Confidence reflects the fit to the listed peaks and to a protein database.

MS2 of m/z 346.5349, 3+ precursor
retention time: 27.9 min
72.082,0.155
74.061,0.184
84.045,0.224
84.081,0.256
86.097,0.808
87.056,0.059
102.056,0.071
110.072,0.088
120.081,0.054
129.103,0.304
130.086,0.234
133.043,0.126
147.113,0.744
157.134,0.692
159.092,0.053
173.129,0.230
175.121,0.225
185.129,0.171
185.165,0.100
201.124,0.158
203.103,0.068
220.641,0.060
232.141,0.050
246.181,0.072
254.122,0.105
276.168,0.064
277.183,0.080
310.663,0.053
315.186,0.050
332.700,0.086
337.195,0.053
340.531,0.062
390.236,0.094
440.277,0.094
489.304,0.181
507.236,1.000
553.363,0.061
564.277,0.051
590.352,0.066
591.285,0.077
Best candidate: QNLEIHRK (0.90)
Mods: none
Mass error: +4.9 ppm
Explained intensity: 46%
Backbone bonds with an ion: 3 of 7
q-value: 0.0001
Protein: RNA-binding protein 6 (RBM6, P78332)
Species: Homo sapiens
Observed mass: 1036.583 Da
Fragment matches: 74.061 -> y1++, 84.045 -> imm E-H2O, 84.081 -> imm K-NH3, 86.097 -> imm L/I, 87.056 -> imm N, 102.056 -> imm E, 110.072 -> imm H, 129.103 -> y1-H2O, 130.086 -> y1-NH3, 147.113 -> y1, 220.641 -> y3++, 277.183 -> y4++, 332.700 -> y5-H2O++, 340.531 -> parent-H2O+++, 440.277 -> y3, 553.363 -> y4

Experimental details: Sample organism: Homo sapiens. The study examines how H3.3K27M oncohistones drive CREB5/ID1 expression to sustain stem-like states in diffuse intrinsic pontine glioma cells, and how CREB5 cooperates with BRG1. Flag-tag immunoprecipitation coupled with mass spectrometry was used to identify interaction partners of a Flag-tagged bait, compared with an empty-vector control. Whole-cell lysates of DIPG cells immunoprecipitated with anti-Flag affinity gel, eluates run on SDS-PAGE, Coomassie-stained bands excised, in-gel digested and analysed by LC-MS/MS on a Q Exactive HF; database search against human UniProt at 1% FDR. Recorded for this sample: material: anti-Flag immunoprecipitate from whole-cell lysate; extract: Flag affinity pull-down, SDS-PAGE gel bands. The protease here was trypsin. Spectra were acquired by HCD fragmentation; the instrument was Q Exactive HF.